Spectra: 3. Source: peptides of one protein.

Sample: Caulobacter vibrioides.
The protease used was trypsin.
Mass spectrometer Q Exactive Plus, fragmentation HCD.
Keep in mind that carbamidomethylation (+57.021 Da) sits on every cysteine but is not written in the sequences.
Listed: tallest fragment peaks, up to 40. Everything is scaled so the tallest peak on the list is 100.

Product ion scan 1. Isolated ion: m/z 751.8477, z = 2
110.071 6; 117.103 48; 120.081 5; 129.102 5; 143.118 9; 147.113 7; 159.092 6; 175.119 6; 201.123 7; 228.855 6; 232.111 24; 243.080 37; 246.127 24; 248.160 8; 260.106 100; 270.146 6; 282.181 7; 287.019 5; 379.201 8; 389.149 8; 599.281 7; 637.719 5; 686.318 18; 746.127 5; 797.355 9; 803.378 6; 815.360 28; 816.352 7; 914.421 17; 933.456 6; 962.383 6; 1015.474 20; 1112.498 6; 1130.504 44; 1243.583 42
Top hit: VCIDTVESGYMTK
How sure: very strong
Peak identities:
m/z 129.102: y1-H2O
m/z 147.113: y1
m/z 201.123: int TV
m/z 232.111: a2
m/z 248.160: y2
m/z 260.106: b2
m/z 379.201: y3
m/z 389.149: int CID
m/z 599.281: y5
m/z 686.318: y6
m/z 797.355: y7-H2O
m/z 815.360: y7
m/z 914.421: y8
m/z 1015.474: y9
m/z 1112.498: y10-H2O
m/z 1130.504: y10
m/z 1243.583: y11

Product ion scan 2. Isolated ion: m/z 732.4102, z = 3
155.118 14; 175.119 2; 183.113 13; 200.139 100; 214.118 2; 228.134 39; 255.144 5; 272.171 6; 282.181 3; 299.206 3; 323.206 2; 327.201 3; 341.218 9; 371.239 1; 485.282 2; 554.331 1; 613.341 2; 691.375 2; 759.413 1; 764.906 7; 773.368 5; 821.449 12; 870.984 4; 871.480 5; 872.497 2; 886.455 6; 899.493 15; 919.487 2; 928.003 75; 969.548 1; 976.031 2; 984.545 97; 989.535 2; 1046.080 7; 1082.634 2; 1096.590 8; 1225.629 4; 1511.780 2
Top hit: NILGGVIFREPIICQNVPR
How sure: very strong
Peak identities:
m/z 175.119: y1
m/z 200.139: a2
m/z 214.118: int NV
m/z 228.134: b2
m/z 255.144: y2-NH3
m/z 272.171: y2
m/z 323.206: b3-H2O
m/z 327.201: int LGGV
m/z 341.218: b3
m/z 371.239: y3
m/z 485.282: y4
m/z 554.331: b6
m/z 613.341: y5
m/z 691.375: y11^2+
m/z 764.906: y12^2+
m/z 773.368: y6
m/z 821.449: y13^2+
m/z 870.984: y14^2+
m/z 871.480: y14^2+ iso1
m/z 886.455: y7
m/z 899.493: y15^2+
m/z 919.487: y16-NH3^2+
m/z 928.003: y16^2+
m/z 976.031: y17-NH3^2+
m/z 984.545: y17^2+
m/z 1096.590: y9
m/z 1225.629: y10
m/z 1511.780: y12-NH3

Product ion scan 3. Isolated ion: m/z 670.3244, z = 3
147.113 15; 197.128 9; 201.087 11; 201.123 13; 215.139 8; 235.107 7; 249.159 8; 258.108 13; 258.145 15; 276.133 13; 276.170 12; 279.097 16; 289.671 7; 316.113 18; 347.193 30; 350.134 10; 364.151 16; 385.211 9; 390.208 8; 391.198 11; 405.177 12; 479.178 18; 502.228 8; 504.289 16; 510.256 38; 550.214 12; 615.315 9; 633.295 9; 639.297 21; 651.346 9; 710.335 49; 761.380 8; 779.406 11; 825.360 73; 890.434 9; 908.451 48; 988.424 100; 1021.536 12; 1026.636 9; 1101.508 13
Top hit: FKDIFQEIYDAEYAEK
How sure: very strong
Peak identities:
m/z 147.113: y1
m/z 201.087: int AE
m/z 235.107: int YA
m/z 258.108: int QE
m/z 258.145: y2-H2O
m/z 276.133: int FQ
m/z 276.170: b2
m/z 279.097: int YD
m/z 316.113: int DAE
m/z 347.193: y3
m/z 350.134: int YDA
m/z 364.151: int AEY
m/z 390.208: b6^2+
m/z 391.198: b3
m/z 405.177: int FQE
m/z 479.178: int YDAE
m/z 510.256: y4
m/z 639.297: y5
m/z 651.346: b5
m/z 710.335: y6
m/z 779.406: b6
m/z 825.360: y7
m/z 890.434: b7-H2O
m/z 908.451: b7
m/z 988.424: y8
m/z 1021.536: b8
m/z 1101.508: y9

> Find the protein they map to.
Isocitrate dehydrogenase [NADP] (CCNA_02607, A0A0H3C9I5).

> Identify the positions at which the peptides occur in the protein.
NILGGVIFREPIICQNVPR (101-119), FKDIFQEIYDAEYAEK (221-236), VCIDTVESGYMTK (360-372).

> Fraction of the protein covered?
48 of its 403 residues (12%).